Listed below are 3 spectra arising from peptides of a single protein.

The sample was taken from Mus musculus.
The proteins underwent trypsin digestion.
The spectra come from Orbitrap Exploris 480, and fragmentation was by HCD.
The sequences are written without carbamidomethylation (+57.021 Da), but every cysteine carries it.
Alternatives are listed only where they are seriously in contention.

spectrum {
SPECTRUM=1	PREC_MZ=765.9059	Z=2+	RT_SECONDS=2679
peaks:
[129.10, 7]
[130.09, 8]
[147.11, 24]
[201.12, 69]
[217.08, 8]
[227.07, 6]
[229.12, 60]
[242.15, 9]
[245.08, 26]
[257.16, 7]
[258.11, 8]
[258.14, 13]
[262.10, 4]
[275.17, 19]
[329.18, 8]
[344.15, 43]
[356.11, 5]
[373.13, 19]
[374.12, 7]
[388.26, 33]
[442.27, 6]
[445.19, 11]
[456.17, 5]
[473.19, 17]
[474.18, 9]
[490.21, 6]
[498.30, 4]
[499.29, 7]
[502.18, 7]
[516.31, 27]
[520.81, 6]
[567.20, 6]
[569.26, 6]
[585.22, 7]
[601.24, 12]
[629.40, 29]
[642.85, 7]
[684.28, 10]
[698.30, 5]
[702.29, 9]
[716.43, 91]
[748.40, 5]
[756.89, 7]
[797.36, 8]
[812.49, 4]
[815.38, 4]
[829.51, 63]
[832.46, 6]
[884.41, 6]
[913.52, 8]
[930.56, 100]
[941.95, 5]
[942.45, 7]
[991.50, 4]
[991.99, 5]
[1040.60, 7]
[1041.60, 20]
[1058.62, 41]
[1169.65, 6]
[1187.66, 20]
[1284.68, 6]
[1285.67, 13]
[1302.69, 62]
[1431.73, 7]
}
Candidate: VEDEQTLSLQLQK
How sure: 99%
Matched peaks: 147.11 is y1 | 275.17 is y2 | 388.26 is y3 | 516.31 is y4 | 629.40 is y5 | 716.43 is y6 | 829.51 is y7 | 930.56 is y8 | 1058.62 is y9 | 1187.66 is y10 | 1302.69 is y11 | 1431.73 is y12 | 229.12 is b2 | 344.15 is b3 | 473.19 is b4 | 601.24 is b5 | 702.29 is b6 | 815.38 is b7 | 129.10 is y1-H2O | 130.09 is y1-NH3 | 257.16 is y2-H2O | 258.14 is y2-NH3 | 498.30 is y4-H2O | 499.29 is y4-NH3 | 812.49 is y7-NH3 | 1040.60 is y9-H2O | 1041.60 is y9-NH3 | 520.81 is y9-H2O++ | 1169.65 is y10-H2O | 1284.68 is y11-H2O | 1285.67 is y11-NH3 | 642.85 is y11-H2O++ | 684.28 is b6-H2O | 797.36 is b7-H2O | 201.12 is a2 | 445.19 is a4 | 217.08 is internal ED-CO | 227.07 is internal ED-H2O | 242.15 is internal LQ | 245.08 is internal ED | 258.11 is internal EQ | 329.18 is internal SLQ | 373.13 is internal DEQ | 442.27 is internal LSLQ | 474.18 is internal DEQT | 502.18 is internal EDEQ

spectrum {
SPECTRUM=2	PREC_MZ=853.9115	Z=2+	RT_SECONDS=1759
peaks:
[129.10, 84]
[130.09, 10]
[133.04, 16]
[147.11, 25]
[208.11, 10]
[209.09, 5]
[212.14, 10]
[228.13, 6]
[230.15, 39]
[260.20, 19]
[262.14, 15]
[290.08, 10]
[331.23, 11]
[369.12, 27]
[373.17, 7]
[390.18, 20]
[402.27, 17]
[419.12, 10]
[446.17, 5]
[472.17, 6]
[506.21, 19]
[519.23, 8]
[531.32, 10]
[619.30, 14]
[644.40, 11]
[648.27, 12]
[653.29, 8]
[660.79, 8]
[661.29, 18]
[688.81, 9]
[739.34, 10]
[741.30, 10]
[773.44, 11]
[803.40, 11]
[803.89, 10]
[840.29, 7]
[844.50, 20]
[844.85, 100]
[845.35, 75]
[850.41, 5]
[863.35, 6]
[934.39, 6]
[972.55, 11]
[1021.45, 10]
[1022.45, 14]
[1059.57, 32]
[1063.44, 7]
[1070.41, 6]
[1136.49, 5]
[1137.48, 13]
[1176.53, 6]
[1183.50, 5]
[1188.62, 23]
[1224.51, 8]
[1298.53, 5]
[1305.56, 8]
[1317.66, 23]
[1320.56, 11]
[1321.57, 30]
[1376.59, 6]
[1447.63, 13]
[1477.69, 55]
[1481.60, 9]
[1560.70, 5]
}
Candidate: TKCEESQAELEAALK
How sure: 90%
Matched peaks: 147.11 is y1 | 260.20 is y2 | 331.23 is y3 | 402.27 is y4 | 531.32 is y5 | 644.40 is y6 | 773.44 is y7 | 972.55 is y9 | 1059.57 is y10 | 1188.62 is y11 | 1317.66 is y12 | 1477.69 is y13 | 739.34 is y13++ | 803.40 is y14++ | 230.15 is b2 | 390.18 is b3 | 519.23 is b4 | 648.27 is b5 | 863.35 is b7 | 934.39 is b8 | 1063.44 is b9 | 1176.53 is b10 | 1305.56 is b11 | 653.29 is b11++ | 1376.59 is b12 | 688.81 is b12++ | 1447.63 is b13 | 1560.70 is b14 | 129.10 is y1-H2O | 130.09 is y1-NH3 | 212.14 is b2-H2O | 845.35 is b7-H2O | 290.08 is internal CE | 419.12 is internal CEE | 133.04 is imm C(cam)
Likely co-fragmented peptide: QPCPSDGDMVIDEDK [z=2] - 262.14 is y2 | 506.21 is y4 | 619.30 is y5 | 1021.45 is y9 | 1136.49 is y10

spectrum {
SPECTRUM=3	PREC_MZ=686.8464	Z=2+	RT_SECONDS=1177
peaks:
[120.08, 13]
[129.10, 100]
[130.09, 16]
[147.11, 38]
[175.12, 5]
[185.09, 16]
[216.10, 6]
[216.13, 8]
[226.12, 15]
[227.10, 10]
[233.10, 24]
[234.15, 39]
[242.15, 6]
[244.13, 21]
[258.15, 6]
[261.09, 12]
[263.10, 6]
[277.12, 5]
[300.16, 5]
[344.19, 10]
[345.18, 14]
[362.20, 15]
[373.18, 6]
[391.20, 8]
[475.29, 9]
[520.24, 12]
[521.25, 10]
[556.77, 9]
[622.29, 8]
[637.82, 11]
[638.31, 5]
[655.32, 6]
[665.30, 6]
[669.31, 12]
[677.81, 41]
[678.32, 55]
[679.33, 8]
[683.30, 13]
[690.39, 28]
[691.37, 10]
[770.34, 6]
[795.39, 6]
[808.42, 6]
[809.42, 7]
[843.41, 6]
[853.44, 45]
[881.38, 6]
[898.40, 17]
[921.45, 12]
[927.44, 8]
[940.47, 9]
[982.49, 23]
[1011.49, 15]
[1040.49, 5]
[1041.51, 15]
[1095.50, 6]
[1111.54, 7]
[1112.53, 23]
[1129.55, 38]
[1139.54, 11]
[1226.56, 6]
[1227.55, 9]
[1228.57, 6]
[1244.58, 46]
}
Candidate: KDFEYSQLQSK
How sure: 90%
Matched peaks: 147.11 is y1 | 234.15 is y2 | 362.20 is y3 | 475.29 is y4 | 690.39 is y6 | 853.44 is y7 | 982.49 is y8 | 1129.55 is y9 | 1244.58 is y10 | 244.13 is b2 | 391.20 is b3 | 520.24 is b4 | 683.30 is b5 | 770.34 is b6 | 898.40 is b7 | 1011.49 is b8 | 1139.54 is b9 | 1226.56 is b10 | 129.10 is y1-H2O | 130.09 is y1-NH3 | 344.19 is y3-H2O | 345.18 is y3-NH3 | 1111.54 is y9-H2O | 1112.53 is y9-NH3 | 556.77 is y9-NH3++ | 1227.55 is y10-NH3 | 226.12 is b2-H2O | 227.10 is b2-NH3 | 373.18 is b3-H2O | 665.30 is b5-H2O | 216.13 is a2 | 216.10 is internal SQ | 242.15 is internal QL | 263.10 is internal DF | 277.12 is internal FE | 120.08 is imm F

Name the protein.
Myosin-3 (Myh3, P13541).